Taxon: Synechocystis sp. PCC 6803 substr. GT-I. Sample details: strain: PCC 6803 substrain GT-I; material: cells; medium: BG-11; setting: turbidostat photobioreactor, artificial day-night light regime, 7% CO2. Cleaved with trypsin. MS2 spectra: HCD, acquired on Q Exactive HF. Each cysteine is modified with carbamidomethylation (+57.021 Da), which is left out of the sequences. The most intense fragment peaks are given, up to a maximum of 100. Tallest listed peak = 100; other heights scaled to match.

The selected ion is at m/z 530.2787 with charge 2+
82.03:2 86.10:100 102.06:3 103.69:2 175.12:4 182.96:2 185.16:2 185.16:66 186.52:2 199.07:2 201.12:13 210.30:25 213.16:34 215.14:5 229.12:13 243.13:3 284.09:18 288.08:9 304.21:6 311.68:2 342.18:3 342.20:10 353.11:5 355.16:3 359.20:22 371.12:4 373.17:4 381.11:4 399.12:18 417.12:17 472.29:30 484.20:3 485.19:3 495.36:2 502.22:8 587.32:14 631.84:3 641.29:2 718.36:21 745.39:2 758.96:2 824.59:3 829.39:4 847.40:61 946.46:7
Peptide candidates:
#1 IVEMDIPSR	99%
Mods: none; Theoretical neutral mass: 1058.5430 Da; Error: -0.2 ppm; Source protein: Long-chain acyl-[acyl-carrier-protein] reductase (sll0209, Q55687); Protein's organism: Synechocystis sp.; Observed mass: 1058.543 Da; Stretches of unproven order: P7-S8
Labelled peaks:
m/z 86.10: Imm-L/I
m/z 102.06: Imm-E
m/z 175.12: y1
m/z 185.16: a2
m/z 201.12: int(VE-28)
m/z 213.16: b2
m/z 229.12: int(VE)
m/z 342.18: y3-17
m/z 342.20: b3
m/z 359.20: y3
m/z 472.29: y4
m/z 587.32: y5
m/z 718.36: y6
m/z 829.39: y7-18
m/z 847.40: y7
m/z 946.46: y8